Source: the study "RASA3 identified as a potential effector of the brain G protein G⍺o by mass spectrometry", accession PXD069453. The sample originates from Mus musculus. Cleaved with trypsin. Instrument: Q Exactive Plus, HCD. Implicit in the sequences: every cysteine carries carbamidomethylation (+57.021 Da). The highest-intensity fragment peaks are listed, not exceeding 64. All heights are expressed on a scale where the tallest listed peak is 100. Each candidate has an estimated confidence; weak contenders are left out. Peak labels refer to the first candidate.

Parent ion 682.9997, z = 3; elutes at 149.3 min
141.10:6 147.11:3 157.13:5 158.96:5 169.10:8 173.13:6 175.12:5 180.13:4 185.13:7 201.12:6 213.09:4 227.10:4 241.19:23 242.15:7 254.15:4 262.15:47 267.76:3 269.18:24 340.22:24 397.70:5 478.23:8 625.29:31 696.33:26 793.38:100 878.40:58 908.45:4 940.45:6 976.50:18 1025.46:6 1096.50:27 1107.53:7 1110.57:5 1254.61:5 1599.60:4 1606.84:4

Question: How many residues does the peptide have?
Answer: Number of residues: 17.

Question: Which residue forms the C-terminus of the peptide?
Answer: R, arginine.

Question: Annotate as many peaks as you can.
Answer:
175.12,y1+
262.15,y2+
478.23,y4+
625.29,y5+
696.33,y6+
793.38,y7+
940.45,y8+
185.13,b2+
976.50,b8+
1107.53,b9+
1254.61,b10+
157.13,a2+
141.10,internal-PA-CO
169.10,internal-PA

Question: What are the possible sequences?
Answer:
#1 LALEKYEEMFPAFTDSR | 0.99

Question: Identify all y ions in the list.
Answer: y1, y2, y4, y5, y6, y7 and y8.